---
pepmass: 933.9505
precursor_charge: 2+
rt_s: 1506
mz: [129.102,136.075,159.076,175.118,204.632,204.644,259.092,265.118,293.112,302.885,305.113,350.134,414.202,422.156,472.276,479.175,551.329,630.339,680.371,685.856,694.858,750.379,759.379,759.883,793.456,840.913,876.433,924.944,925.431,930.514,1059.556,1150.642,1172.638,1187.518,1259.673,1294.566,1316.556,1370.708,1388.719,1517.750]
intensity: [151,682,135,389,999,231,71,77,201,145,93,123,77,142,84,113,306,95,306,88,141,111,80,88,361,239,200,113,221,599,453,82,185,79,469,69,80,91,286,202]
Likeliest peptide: N(+0.98)AYEESLEHLETFKR
Conf.: 99%
Modified residues: deamidation on N1 | Calculated monoisotopic mass: 1865.8796 Da | Intensity explained: 78% | Backbone bonds with an ion: 12 of 14
Peak assignments: y1 at 175.118, y4 at 551.329, y5 at 680.371, y6 at 793.456, y7 at 930.514, y8 at 1059.556, y9 at 1172.638, y10 at 1259.673, y10^2 at 630.339, y11 at 1388.719, y11^2 at 694.858, y12 at 1517.750, y12^2 at 759.379, y13^2 at 840.913, y14^2 at 876.433, b3 at 350.134, b4 at 479.175, b10 at 1187.518, b11 at 1316.556, y11-18 at 1370.708, y11-18^2 at 685.856, y12-18^2 at 750.379, a2 at 159.076, precursor-18^2 at 924.944, precursor-17^2 at 925.431, int(EE) at 259.092, int(YE-28) at 265.118, int(YE) at 293.112, int(YEE) at 422.156, imm Y at 136.075, y12^2+i at 759.883

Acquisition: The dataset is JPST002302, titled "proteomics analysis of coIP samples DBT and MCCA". The sample was obtained from Mus musculus. The digesting enzyme was trypsin. Instrument: Q Exactive (fragmentation by HCD).